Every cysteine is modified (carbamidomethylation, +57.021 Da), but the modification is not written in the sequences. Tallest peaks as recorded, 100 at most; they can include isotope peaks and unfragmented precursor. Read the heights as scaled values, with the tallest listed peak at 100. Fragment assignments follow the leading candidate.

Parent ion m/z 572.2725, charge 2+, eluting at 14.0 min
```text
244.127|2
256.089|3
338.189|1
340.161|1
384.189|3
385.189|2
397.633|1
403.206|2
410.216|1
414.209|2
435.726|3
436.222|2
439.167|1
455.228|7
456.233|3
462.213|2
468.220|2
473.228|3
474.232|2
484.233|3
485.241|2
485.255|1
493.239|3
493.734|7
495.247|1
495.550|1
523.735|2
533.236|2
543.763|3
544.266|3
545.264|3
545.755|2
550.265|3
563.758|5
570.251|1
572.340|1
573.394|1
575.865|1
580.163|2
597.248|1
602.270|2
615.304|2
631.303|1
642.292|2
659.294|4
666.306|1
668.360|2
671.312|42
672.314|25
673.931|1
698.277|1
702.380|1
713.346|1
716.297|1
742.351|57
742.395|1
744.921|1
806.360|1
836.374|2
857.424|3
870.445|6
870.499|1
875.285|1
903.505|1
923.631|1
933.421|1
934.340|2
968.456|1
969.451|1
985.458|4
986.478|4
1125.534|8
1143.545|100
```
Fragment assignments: 485.255 is y_3+, 671.312 is y_5+, 742.351 is y_6+, 870.445 is y_7+, 435.726 is y_7++, 985.458 is y_8+, 493.239 is y_8++, 543.763 is y_9++, 473.228 is b_5+, 659.294 is b_7+, 806.360 is b_8+, 468.220 is y_3-NH3+, 968.456 is y_8-NH3+, 484.233 is y_8-H2O++, 256.089 is b_3-H2O+, 384.189 is b_4-H2O+, 455.228 is b_5-H2O+, 631.303 is a_7+, 563.758 is prec-NH3++, 1143.545 is prec+, 244.127 is DK internal, 456.233 is b_5-H2O+ M+1, 474.232 is b_5+ M+1, 544.266 is y_9++ M+1, 672.314 is y_5+ M+1, 969.451 is y_8-NH3+ M+1
Candidate: GTDKAGEFYR (confidence 0.99)
PTMs: none
Calculated monoisotopic mass: 1142.5356 Da
Bonds covered: 7 of 9
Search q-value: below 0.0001
Measured neutral mass: 1142.530 Da

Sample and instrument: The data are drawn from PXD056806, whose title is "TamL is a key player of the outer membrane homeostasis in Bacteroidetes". The sample was taken from Flavobacterium johnsoniae. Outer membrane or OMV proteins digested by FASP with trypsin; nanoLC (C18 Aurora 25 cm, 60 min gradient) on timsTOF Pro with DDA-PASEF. Sample details: medium: CYE medium. Cleaved with trypsin. Note that the instrument was timsTOF Pro.